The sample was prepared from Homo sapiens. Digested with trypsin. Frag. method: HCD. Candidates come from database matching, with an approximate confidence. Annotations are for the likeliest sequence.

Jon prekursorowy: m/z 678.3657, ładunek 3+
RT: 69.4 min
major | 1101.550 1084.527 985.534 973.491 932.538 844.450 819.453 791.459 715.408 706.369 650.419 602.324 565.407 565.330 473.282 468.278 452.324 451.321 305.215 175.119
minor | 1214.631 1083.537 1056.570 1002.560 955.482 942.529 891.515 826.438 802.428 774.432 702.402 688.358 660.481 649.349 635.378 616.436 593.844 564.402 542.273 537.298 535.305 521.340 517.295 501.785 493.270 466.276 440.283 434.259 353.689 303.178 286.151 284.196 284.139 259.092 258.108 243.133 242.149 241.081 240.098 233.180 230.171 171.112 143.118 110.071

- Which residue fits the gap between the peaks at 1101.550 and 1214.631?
  The peaks are 113.081 apart, matching leucine or isoleucine (L/I) with residue mass 113.084.

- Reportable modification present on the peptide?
  Yes, the peptide carries a TMTpro tag on the N-terminus.

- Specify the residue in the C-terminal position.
  Arginine, symbol R.

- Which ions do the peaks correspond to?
  143.118 is int GL-CO | 171.112 is int GL | 175.119 is y1+ | 240.098 is int QE-H2O | 241.081 is int EE-H2O | 242.149 is int LQ | 243.133 is int EL | 258.108 is int QE | 259.092 is int EE | 284.196 is int GLL | 286.151 is y2-NH3+ | 303.178 is y2+ | 305.215 is cleaved tag | 434.259 is b1+ | 473.282 is y4+ | 517.295 is b2-H2O+ | 535.305 is b2+ | 542.273 is y9-H2O++ | 602.324 is y5+ | 649.349 is b3+ | 688.358 is b4-H2O+ | 706.369 is b4+ | 715.408 is y6+ | 791.459 is a5+ | 802.428 is b5-NH3+ | 819.453 is b5+ | 826.438 is y7-H2O+ | 844.450 is y7+ | 932.538 is b6+ | 955.482 is y8-H2O+ | 973.491 is y8+ | 1083.537 is y9-H2O+ | 1084.527 is y9-NH3+ | 1101.550 is y9+ | 1214.631 is y10+

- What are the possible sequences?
  [TMTpro]-ETNGLLQEELEGLQR
Conf.: 0.99
Also possible: none